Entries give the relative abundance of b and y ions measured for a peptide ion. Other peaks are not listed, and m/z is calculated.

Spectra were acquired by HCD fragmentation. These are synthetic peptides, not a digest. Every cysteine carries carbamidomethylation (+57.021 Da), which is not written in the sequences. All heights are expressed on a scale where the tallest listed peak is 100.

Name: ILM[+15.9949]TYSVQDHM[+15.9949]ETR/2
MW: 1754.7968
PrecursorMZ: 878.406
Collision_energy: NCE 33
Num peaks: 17
175.119 37 y1
227.175 61 b2
276.167 73 y2
374.211 37 b3
552.245 29 y4
641.280 17 y10^2
689.304 64 y5
691.804 26 y11^2
765.322 30 y12^2
804.331 39 y6
821.864 22 y13^2
932.389 65 y7
1031.458 43 y8
1118.490 100 y9
1281.553 49 y10
1382.600 50 y11
1529.636 22 y12

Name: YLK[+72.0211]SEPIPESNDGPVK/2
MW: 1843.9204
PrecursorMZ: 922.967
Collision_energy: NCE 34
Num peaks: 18
147.113 6 y1
277.155 7 b2
343.234 4 y3
400.255 33 y4
471.730 3 y9^2
477.271 33 b3
515.282 6 y5
564.303 4 b4
629.325 6 y6
693.345 2 b5
716.357 16 y7
845.400 3 y8
942.453 100 y9
1055.537 5 y10
1152.589 72 y11
1281.632 6 y12
1368.664 21 y13
1568.780 4 y14

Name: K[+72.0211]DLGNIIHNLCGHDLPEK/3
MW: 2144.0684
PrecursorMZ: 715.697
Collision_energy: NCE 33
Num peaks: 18
147.113 62 y1
276.155 11 y2
316.150 85 b2
373.208 100 y3
398.203 4 y7^2
429.234 28 b3
482.267 5 b8^2
486.256 3 b4
486.292 31 y4
539.288 4 b9^2
600.299 10 b5
601.319 13 y5
713.383 13 b6
738.378 8 y6
795.400 12 y7
826.467 4 b7
858.928 21 y15^2
935.467 10 b16^2

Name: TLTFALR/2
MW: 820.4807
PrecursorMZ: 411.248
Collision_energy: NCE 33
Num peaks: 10
175.119 26 y1
215.139 16 b2
253.658 1 y4^2
288.203 5 y2
304.182 1 y5^2
316.187 1 b3
359.240 19 y3
506.309 31 y4
607.356 100 y5
720.440 5 y6

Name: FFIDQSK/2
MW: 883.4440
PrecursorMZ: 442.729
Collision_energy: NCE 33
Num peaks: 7
147.113 27 y1
234.145 47 y2
295.144 18 b2
362.203 27 y3
477.230 73 y4
590.314 100 y5
737.383 44 y6

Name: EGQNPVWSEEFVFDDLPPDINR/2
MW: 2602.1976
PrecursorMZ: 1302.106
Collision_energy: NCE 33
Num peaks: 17
175.119 16 y1
289.162 6 y2
315.130 9 b3
402.246 34 y3
429.173 4 b4
526.226 5 b5
614.326 12 y5
711.378 100 y6
824.462 45 y7
939.489 15 y8
1054.516 13 y9
1201.585 25 y10
1300.653 9 y11
1447.722 11 y12
1576.764 8 y13
1705.807 6 y14
1792.839 13 y15

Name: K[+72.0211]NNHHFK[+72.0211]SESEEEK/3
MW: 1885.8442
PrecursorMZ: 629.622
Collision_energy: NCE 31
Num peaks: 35
147.113 100 y1
203.103 1 y3^2
276.155 55 y2
283.638 1 b4^2
315.166 69 b2
352.167 19 b5^2
405.198 16 y3
425.701 12 b6^2
429.209 20 b3
519.235 15 y8^2
525.759 47 b7^2
534.241 2 y4
566.268 80 b4
569.275 46 b8^2
592.770 15 y9^2
633.797 18 b9^2
661.299 16 y10^2
677.313 22 b10^2
703.327 42 b5
729.828 13 y11^2
741.834 24 b11^2
750.315 25 y6
786.850 26 y12^2
806.355 50 b12^2
837.347 78 y7
843.871 22 y13^2
850.395 20 b6
870.877 7 b13^2
1037.463 20 y8
1050.512 10 b7
1137.544 2 b8
1184.532 22 y9
1321.591 8 y10
1353.618 1 b10
1482.661 1 b11

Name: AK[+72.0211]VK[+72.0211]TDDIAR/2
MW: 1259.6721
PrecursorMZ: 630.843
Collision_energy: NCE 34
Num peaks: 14
175.119 22 y1
246.156 11 y2
272.160 64 b2
359.240 15 y3
371.229 15 b3
445.733 3 y7^2
474.267 13 y4
495.267 3 y8^2
571.345 2 b4
589.294 12 y5
595.325 3 y9^2
690.342 49 y6
890.458 76 y7
989.526 100 y8